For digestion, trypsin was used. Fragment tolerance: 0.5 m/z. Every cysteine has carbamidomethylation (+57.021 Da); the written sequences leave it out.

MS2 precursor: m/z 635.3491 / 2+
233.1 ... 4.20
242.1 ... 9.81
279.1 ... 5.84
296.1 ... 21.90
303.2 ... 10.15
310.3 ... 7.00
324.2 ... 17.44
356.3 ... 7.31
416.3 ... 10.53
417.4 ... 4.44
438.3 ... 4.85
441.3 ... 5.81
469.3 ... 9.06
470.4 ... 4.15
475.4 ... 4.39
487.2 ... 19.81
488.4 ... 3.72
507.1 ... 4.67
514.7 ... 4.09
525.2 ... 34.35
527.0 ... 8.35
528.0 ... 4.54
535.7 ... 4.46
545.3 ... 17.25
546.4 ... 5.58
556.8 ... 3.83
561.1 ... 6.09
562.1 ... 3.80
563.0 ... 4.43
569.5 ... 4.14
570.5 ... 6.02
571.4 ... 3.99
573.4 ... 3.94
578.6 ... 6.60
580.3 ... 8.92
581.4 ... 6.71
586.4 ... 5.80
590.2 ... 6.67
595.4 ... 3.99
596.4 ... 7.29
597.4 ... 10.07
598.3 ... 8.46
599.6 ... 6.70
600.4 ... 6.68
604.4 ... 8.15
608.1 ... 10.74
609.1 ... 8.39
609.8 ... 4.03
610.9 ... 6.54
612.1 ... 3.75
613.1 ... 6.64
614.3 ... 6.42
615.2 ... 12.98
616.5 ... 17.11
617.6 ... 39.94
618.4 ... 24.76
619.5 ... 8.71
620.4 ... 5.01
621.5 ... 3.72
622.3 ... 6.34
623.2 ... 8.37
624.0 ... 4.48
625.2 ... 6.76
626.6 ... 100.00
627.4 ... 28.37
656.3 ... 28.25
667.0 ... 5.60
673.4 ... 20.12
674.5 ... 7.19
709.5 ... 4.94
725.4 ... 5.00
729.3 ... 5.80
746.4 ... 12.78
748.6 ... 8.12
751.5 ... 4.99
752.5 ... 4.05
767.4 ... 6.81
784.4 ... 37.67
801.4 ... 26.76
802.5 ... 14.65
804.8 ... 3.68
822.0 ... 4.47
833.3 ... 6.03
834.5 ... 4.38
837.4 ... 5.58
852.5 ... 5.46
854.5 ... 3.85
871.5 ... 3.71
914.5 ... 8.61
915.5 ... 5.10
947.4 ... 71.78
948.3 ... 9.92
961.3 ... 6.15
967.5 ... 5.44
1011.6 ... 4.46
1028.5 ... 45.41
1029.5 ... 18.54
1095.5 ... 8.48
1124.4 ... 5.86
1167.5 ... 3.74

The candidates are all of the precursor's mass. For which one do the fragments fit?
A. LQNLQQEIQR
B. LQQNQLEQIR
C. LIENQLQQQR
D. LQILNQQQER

Answer: A

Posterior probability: 99%
Peaks accounted for:
ion	m/z
y2	303.2
y3	416.3
y4	545.3
y5	673.4
y6	801.4
y7	914.5
y8	1028.5
b2	242.1
b3	356.3
b4	469.3
b5	597.4
b6	725.4
b7	854.5
b8	967.5
b9	1095.5
y6-NH3	784.4
y8-NH3	1011.6
b5-NH3	580.3
b7-NH3	837.4
a4	441.3
prec-H2O++	626.6
y4 isotope	546.4
y5 isotope	674.5
y6 isotope	802.5
y7 isotope	915.5
y8 isotope	1029.5